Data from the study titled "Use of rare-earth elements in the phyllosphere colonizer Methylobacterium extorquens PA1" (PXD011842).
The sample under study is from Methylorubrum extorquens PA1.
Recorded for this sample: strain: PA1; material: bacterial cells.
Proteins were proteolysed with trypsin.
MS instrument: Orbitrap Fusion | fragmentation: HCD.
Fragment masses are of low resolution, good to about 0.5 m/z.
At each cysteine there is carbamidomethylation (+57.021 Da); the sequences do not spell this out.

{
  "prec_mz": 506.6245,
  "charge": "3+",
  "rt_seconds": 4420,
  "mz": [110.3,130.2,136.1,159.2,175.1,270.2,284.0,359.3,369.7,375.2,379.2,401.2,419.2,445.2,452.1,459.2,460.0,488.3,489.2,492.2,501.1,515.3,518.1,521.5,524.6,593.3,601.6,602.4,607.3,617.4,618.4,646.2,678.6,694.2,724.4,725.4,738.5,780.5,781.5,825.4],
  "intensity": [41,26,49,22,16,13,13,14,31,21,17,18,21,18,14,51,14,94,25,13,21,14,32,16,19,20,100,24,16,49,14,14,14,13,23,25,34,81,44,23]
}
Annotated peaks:
110.3: immonium H
136.1: immonium Y
175.1: y1
270.2: y2-H2O
369.7: y6^2
375.2: y3
401.2: b3-H2O
419.2: b3
459.2: b7^2
488.3: y4
489.2: y4+i
601.6: y5
602.4: y5+i
617.4: b5
618.4: b5+i
738.5: y6
780.5: b6
781.5: b6+i
Proposed peptides:
#1 RFDVVYHLLSLR	99%
Modified residues: none
Elemental formula: C71H112N20O17
Bond coverage: 7 of 11
Neutral mass: 1516.852 Da
Order taken from the database: R1-D3, S10-L11